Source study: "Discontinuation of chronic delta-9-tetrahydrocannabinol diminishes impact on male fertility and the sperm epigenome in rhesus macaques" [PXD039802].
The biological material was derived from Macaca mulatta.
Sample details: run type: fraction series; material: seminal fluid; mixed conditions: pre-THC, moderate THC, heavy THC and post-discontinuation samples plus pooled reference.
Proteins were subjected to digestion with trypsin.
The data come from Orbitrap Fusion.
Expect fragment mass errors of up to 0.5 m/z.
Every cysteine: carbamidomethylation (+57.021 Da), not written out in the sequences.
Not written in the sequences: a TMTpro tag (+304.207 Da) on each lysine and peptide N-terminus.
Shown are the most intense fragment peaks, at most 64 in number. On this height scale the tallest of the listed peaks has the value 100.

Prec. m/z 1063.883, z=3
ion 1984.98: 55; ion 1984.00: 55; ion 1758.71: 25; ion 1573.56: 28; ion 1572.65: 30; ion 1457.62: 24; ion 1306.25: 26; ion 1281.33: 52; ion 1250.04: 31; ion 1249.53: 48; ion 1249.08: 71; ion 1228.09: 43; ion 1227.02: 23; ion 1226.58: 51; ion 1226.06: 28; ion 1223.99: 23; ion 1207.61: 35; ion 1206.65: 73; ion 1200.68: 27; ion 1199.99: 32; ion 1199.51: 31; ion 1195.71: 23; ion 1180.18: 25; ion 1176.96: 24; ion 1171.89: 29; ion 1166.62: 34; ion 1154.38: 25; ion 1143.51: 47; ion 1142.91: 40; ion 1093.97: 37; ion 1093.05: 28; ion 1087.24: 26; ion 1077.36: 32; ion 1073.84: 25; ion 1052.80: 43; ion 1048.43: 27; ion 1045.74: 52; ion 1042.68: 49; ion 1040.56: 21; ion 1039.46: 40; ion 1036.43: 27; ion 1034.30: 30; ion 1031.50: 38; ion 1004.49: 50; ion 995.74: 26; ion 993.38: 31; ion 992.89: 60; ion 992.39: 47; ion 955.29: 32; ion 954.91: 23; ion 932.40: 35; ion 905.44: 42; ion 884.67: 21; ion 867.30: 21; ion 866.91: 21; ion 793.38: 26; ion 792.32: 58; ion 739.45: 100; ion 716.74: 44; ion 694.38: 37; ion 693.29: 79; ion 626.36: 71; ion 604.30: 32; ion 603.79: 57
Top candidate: ALHIPEQLPQWDMCNFLVNLQYR
Conf.: 99%
Lower-ranked matches: none
Modified residues: only the fixed ones; Calculated mass: 3188.6224 Da; Intensity explained: 48%; Measured neutral mass: 3188.627 Da
Ion assignments:
739.45	b4
693.29	y5
1206.65	b8
1249.08	b18^2+
626.36	b3
992.89	y15^2+
792.32	y6
603.79	b8^2+
1984.98	y15 isotope
1984.00	y15
1226.58	y19^2+
1143.51	b16^2+
905.44	y7
694.38	y5 isotope
932.40	b13^2+
1207.61	b8 isotope
1166.62	y9
1199.99	b17^2+
1572.65	y12
1573.56	y12 isotope
793.38	y6 isotope
1306.25	b19^2+
1758.71	y13
1457.62	y11
866.91	b12^2+